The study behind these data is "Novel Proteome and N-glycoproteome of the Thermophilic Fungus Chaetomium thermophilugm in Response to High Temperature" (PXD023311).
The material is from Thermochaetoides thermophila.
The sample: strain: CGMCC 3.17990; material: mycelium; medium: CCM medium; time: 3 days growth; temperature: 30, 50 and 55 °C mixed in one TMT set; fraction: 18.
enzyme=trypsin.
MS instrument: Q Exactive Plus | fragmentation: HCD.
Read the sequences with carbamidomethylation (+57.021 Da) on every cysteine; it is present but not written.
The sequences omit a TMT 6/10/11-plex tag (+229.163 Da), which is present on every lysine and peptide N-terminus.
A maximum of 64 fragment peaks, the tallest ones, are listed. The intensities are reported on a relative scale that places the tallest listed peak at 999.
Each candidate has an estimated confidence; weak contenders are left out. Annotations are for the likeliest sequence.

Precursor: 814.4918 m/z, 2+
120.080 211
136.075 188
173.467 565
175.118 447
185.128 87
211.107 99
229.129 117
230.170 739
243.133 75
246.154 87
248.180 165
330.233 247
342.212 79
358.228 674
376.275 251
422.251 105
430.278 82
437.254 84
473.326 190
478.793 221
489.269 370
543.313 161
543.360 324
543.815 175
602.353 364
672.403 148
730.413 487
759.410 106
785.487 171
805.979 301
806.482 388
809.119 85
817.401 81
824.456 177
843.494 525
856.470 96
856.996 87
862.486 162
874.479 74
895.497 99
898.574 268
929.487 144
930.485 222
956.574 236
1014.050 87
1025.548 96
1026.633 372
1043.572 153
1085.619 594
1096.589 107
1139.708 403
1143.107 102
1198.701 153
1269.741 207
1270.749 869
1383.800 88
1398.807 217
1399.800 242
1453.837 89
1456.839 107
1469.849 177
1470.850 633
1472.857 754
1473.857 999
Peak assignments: 175.118 [y1+]; 246.154 [y2+]; 430.278 [y4+]; 543.360 [y5+]; 672.403 [y6+]; 785.487 [y7+]; 898.574 [y8+]; 1026.633 [y9+]; 1139.708 [y10+]; 1270.749 [y11+]; 358.228 [b1+]; 489.269 [b2+]; 602.353 [b3+]; 730.413 [b4+]; 843.494 [b5+]; 956.574 [b6+]; 1085.619 [b7+]; 1198.701 [b8+]; 1269.741 [b9+]; 229.129 [y2-NH3+]; 342.212 [y3-NH3+]; 330.233 [a1+]; 805.979 [precursor-NH3++]; 185.128 [internal-LA]; 243.133 [internal-IE]; 230.170 [intact tag]; 806.482 [precursor-NH3++ 13C]
Top candidate: QMLQLIELAIAR
How sure: firm
Also possible: none
Modified residues: only the fixed ones; Elemental formula: C70[13C]4H131N18[15N]O19S; Monoisotopic mass: 1626.9694 Da; Error: -0.2 ppm; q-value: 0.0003; Organism: Chaetomium thermophilum